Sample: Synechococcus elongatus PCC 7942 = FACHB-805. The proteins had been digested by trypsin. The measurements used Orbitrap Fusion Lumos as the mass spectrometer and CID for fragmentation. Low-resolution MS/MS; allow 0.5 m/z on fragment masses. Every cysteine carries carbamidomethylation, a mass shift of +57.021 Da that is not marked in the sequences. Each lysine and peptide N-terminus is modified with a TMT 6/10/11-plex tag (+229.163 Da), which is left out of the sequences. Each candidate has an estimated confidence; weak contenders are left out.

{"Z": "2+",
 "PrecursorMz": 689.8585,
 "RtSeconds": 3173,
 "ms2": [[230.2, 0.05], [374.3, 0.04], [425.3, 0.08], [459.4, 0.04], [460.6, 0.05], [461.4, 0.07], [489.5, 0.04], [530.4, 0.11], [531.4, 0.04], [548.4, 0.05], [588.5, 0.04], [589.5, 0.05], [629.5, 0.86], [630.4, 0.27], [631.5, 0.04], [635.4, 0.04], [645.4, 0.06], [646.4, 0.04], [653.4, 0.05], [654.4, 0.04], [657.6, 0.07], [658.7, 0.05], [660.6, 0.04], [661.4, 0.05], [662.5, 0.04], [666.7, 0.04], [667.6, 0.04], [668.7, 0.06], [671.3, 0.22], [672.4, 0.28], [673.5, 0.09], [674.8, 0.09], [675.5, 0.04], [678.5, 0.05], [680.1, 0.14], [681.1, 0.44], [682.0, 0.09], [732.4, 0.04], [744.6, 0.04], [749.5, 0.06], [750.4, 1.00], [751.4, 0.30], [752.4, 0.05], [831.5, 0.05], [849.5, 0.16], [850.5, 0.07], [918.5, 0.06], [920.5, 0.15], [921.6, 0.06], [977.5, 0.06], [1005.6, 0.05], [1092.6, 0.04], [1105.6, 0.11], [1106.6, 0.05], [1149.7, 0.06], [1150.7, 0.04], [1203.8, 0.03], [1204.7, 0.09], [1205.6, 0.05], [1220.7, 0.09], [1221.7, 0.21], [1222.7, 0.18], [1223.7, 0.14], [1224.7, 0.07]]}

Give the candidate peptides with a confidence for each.
GSSSSDVAGQVR (confidence 0.99)

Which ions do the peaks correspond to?
750.4 (b6), 629.5 (y6), 681.1 (precursor-H2O++), 751.4 (b6 isotope), 630.4 (y6 isotope), 849.5 (b7), 920.5 (b8), 1105.6 (b10), 530.4 (y5), 1204.7 (b11), 461.4 (b3), 850.5 (b7 isotope), 921.6 (b8 isotope), 918.5 (y9), 977.5 (b9), 1205.6 (b11 isotope), 1106.6 (b10 isotope), 548.4 (b4), 1005.6 (y10), 635.4 (b5), 459.4 (y4), 732.4 (b6-H2O), 1092.6 (y11), 531.4 (y5 isotope), 374.3 (b2), 744.6 (y7)

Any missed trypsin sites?
No missed sites.